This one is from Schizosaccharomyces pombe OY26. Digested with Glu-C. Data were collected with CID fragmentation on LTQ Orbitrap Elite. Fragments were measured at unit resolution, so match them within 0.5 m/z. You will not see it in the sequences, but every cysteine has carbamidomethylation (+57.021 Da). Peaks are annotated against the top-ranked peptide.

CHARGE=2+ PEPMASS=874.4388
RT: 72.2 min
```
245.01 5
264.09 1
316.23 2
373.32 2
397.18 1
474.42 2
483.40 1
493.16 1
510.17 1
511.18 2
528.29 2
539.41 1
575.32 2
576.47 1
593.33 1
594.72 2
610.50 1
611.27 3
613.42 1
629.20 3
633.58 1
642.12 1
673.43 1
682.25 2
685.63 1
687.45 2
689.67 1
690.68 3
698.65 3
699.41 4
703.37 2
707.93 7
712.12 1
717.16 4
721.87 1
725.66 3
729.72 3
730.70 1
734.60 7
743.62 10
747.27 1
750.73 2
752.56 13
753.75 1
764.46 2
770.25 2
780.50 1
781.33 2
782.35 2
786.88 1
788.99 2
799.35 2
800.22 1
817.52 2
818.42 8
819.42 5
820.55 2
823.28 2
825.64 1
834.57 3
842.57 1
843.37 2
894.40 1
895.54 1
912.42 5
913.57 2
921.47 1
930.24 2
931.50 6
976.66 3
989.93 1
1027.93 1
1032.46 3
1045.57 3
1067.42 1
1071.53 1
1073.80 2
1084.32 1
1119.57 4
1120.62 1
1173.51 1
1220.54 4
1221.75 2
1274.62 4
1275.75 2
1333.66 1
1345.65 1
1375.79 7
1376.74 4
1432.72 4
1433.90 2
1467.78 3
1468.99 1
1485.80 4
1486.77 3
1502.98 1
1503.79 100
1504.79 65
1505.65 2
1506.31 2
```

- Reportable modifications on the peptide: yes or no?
  No.

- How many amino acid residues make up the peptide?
  18 residues.

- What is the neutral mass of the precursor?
  Multiplying (m/z − 1.00728) by 2 gives a neutral mass of 1746.863 Da.

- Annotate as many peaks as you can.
  y7 = 703.37; y8 = 818.42; y9 = 931.50; y10 = 1032.46; y11 = 1119.57; y12 = 1220.54; b6 = 528.29; b7 = 629.20; b9 = 817.52; b11 = 1045.57; b13 = 1274.62; b14 = 1375.79; b15 = 1432.72; b16 = 1503.79; b16(2+) = 752.56; b7-H2O = 611.27; b8-NH3 = 699.41; b10-H2O = 912.42; b16-H2O = 1485.80; b16-H2O(2+) = 743.62; y8+i = 819.42; b10-H2O+i = 913.57; y11+i = 1120.62; b13+i = 1275.75; b14+i = 1376.74; b15+i = 1433.90; b16+i = 1504.79

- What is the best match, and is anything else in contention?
  * SANAALTSTIDKTTGAPE [0.99]

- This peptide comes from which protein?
  Uncharacterized protein C962.01 (SPCC962.01, O14065), residues 1308 to 1325.